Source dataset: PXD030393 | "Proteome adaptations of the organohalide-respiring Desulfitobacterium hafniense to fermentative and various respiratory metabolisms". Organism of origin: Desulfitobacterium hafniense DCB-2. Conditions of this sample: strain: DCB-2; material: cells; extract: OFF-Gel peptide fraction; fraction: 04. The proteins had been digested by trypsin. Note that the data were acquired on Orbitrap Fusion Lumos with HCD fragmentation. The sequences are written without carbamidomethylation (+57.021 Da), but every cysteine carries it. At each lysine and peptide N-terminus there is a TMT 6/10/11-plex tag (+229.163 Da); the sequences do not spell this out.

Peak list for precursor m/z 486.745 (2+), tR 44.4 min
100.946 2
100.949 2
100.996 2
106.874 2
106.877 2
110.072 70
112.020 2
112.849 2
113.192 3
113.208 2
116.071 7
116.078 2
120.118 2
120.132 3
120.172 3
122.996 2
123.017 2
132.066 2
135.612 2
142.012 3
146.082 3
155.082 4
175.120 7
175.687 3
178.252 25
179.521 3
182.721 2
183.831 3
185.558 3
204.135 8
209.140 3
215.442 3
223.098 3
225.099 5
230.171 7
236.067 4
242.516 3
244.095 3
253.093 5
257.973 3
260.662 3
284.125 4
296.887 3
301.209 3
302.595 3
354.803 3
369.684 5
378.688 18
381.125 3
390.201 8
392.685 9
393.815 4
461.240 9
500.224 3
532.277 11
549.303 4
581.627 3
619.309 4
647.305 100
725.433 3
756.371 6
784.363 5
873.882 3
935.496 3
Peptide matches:
#1 CAADHVA - 70%
What each peak is:
m/z 647.305: b4
m/z 110.072: imm H
m/z 532.277: b3
m/z 392.685: b5++
m/z 461.240: b2
m/z 390.201: b1
m/z 230.171: cleaved tag
m/z 756.371: a5
m/z 253.093: internal-DH
m/z 784.363: b5
m/z 225.099: internal-DH-CO
m/z 619.309: a4